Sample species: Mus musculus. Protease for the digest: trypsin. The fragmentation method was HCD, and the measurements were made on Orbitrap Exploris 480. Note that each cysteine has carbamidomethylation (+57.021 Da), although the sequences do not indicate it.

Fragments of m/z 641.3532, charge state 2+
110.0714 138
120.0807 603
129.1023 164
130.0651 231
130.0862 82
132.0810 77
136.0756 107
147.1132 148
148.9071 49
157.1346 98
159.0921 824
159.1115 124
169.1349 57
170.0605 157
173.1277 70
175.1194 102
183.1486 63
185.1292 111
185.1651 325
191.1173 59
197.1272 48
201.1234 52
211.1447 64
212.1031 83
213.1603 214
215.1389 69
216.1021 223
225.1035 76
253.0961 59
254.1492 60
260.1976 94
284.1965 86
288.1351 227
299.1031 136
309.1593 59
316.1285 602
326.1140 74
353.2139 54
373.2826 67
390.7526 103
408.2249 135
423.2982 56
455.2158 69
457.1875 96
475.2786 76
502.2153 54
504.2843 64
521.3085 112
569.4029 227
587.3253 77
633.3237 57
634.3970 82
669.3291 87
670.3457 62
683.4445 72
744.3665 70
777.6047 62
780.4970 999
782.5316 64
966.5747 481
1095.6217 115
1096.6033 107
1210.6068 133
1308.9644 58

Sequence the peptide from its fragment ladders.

Precursor neutral mass is 1280.692 Da (m/z 641.3532, charge state 2+).

y ladder from the C-terminus, baseline water + proton = 19.018:
y1 147.1132: +128.0954 = K
y2 260.1976: +113.0844 = L/I
y3 373.2826: +113.0850 = L/I
y5 569.4029: +196.1203 = a gap consistent with P + V
y6 683.4445: +114.0416 = N
y7 780.4970: +97.0525 = P
y8 966.5747: +186.0777 = W
y9 1095.6217: +129.0470 = E
MH+ minus the last y ion: 186.08 = W

b ions read from the N-terminal end; the starting point is a proton (1.007):
b2 316.1285: +315.1212 = a gap consistent with E + W
b3 502.2153: +186.0868 = W

Together the steps give WEWPN[196.1203 Da]LLK, with each open stretch written as its mass. L is written for L/I.

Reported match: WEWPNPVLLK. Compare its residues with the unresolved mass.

196.1203 Da is PV, whose residues add up to 196.121.
Peptide mass: 1280.692 Da (calculated).

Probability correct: 99%
Labelled peaks:
- 129.1023: y1-H2O
- 130.0862: y1-NH3
- 147.1132: y1
- 159.0921: immonium W
- 169.1349: internal PV-CO
- 185.1651: internal VL-CO
- 197.1272: internal PV
- 212.1031: internal PN
- 213.1603: internal VL
- 260.1976: y2
- 288.1351: a2
- 316.1285: b2
- 373.2826: y3
- 390.7526: y7^2+
- 408.2249: internal PNPV
- 423.2982: internal PVLL
- 475.2786: y8-NH3^2+
- 502.2153: b3
- 521.3085: internal PNPVL
- 569.4029: y5
- 634.3970: internal PNPVLL
- 683.4445: y6
- 780.4970: y7
- 966.5747: y8
- 1095.6217: y9